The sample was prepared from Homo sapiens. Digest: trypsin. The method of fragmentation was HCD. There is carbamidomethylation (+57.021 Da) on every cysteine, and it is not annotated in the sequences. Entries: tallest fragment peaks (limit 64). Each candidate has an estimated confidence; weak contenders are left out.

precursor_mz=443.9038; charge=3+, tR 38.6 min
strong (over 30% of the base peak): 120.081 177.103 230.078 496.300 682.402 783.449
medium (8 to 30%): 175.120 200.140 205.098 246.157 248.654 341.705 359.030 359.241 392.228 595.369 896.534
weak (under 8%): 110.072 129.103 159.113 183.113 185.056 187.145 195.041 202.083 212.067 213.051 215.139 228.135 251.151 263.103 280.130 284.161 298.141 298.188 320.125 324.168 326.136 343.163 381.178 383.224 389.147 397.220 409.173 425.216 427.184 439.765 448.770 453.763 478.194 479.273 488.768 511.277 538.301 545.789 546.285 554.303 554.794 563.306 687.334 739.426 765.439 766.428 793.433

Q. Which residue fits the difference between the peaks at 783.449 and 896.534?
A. The spacing of 113.085 matches leucine or isoleucine (L/I), whose residue mass is 113.084.

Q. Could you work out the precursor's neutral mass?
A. From (m/z − 1.00728) × 3 we get 1328.690 Da.

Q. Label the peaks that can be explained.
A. 175.120 -> y1 +R; 246.157 -> y2 +A; 359.241 -> y3 +L; 496.300 -> y4 +H; 248.654 -> y4++; 595.369 -> y5 +V; 298.188 -> y5++; 682.402 -> y6 +S; 341.705 -> y6++; 783.449 -> y7 +T; 392.228 -> y7++; 896.534 -> y8 +L; 448.770 -> y8++; 563.306 -> y10++ +DN; 205.098 -> b2 +GF; 320.125 -> b3 +D; 479.273 -> y4-NH3; 765.439 -> y7-H2O; 766.428 -> y7-NH3; 383.224 -> y7-H2O++; 439.765 -> y8-H2O++; 554.303 -> y10-H2O++; 554.794 -> y10-NH3++; 177.103 -> a2; 187.145 -> int LT-CO; 200.140 -> int NL-CO; 202.083 -> int DN-CO; 215.139 -> int LT; 228.135 -> int NL; 230.078 -> int DN; 251.151 -> int HL; 263.103 -> int FD; 324.168 -> int SVH; 343.163 -> int DNL; 425.216 -> int TSVH; 110.072 -> imm. H; 120.081 -> imm. F

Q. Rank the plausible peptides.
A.
1) GFDNLTSVHLAR | 0.99